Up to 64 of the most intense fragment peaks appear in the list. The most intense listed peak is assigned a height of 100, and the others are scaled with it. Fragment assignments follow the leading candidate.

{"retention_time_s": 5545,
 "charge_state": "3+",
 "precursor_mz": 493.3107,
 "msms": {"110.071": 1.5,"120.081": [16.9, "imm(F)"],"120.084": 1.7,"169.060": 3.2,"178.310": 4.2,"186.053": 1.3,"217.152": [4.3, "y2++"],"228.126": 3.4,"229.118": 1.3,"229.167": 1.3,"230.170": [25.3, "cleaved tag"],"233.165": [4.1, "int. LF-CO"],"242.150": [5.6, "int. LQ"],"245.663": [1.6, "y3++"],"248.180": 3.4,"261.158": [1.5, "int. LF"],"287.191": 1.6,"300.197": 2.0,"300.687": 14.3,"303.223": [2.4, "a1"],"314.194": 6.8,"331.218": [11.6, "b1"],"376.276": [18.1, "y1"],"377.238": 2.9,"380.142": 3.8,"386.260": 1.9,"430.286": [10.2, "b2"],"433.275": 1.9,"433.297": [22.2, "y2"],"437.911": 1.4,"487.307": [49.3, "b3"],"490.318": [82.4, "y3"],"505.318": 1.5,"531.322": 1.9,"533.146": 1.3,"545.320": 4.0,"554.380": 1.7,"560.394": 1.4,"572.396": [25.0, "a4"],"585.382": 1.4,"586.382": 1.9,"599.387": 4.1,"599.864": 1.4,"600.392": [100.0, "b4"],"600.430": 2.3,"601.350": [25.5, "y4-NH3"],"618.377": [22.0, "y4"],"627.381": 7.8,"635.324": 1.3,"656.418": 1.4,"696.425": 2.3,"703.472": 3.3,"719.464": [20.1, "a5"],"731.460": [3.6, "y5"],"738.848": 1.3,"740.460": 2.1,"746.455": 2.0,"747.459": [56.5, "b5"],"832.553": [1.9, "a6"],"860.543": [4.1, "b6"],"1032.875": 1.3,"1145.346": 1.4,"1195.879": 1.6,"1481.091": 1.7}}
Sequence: [+229.1629]-TVGLFLQGGK[+229.1629] (0.99)
Chemical formula: C63[13C]8H118N14[15N]2O17 | Share of listed intensity explained: 83% | Bonds covered: 9 of 9 | Source protein: Glycerol-3-phosphate dehydrogenase, mitochondrial (Gpd2, Q64521) | Organism: Mus musculus | Neutral mass: 1476.910 Da | Order taken from the database: none

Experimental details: Derived from Mus musculus. Experimental condition: material: jejunal tissue. The sample was digested using trypsin. Spectra were recorded on Orbitrap Fusion Lumos using HCD fragmentation.